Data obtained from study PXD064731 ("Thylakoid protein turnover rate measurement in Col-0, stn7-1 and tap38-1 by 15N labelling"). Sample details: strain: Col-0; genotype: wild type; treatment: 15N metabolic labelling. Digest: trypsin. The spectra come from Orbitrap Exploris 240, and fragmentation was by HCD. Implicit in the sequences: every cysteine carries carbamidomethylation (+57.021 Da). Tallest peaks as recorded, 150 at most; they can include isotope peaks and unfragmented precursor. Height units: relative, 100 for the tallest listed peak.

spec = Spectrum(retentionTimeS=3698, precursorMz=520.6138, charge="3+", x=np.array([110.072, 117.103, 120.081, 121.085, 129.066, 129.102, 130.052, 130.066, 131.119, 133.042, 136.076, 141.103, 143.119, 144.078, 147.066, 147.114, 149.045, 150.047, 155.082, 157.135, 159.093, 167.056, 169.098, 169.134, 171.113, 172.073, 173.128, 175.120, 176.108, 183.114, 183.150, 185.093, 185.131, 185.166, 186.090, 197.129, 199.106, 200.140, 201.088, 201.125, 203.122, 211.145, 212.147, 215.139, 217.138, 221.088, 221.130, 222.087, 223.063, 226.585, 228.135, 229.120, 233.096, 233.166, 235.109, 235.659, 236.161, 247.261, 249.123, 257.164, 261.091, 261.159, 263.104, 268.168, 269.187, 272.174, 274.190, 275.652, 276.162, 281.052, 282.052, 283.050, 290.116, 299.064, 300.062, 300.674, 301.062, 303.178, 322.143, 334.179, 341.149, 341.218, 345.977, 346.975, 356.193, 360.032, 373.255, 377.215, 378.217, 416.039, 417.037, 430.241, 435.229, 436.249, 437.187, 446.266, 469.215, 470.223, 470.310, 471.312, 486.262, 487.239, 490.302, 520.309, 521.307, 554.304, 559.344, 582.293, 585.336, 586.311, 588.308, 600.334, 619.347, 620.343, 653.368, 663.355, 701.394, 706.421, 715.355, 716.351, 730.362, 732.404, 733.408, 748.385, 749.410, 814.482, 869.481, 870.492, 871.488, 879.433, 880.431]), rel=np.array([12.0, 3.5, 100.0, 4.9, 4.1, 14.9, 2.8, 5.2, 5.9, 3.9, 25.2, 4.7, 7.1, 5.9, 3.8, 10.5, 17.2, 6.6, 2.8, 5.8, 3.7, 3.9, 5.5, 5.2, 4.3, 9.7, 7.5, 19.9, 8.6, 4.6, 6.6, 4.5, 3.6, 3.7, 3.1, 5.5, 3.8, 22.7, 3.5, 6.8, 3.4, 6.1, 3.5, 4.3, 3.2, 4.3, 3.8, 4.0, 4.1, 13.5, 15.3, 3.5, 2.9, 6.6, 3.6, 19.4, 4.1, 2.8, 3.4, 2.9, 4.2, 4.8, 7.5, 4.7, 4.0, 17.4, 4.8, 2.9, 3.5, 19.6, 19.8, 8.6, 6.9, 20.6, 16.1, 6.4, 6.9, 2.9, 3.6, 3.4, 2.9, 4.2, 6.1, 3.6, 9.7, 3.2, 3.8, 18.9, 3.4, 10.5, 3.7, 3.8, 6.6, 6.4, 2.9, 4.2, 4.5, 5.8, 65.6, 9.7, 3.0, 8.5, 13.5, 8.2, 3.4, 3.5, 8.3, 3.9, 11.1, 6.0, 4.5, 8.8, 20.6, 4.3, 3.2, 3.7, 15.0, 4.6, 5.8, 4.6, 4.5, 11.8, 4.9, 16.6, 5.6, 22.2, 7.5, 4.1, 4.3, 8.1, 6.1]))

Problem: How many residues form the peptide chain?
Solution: Peptide length = 13 residues.

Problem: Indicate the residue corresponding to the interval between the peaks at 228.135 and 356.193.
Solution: Measured gap 128.058 versus residue mass 128.059: a match to glutamine (Q).

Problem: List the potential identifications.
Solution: {"VQQMVELFDPVVR": "99%"}

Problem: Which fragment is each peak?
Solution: immonium F at 120.081; y4 at 470.310; a2 at 200.140; y1 at 175.120; y4 2+ at 235.659; b2 at 228.135; y6 at 732.404; y5 at 585.336; b3 at 356.193; y4 isotope at 471.312; b4 at 487.239; b5 at 586.311; b6 at 715.355; immonium F isotope at 121.085; y6 isotope at 733.408; y2 at 274.190; b4-H2O at 469.215; y4 2+ isotope at 236.161; y3 at 373.255; y2-NH3 at 257.164
Probable second peptide in the scan: FTYGLVMEEITTR, 3+, precursor 520.60. Ions: b2 at 249.123; y3 at 377.215; y4 at 490.302; b5 at 582.293; y5 at 619.347; y6 at 748.385; y7 at 879.433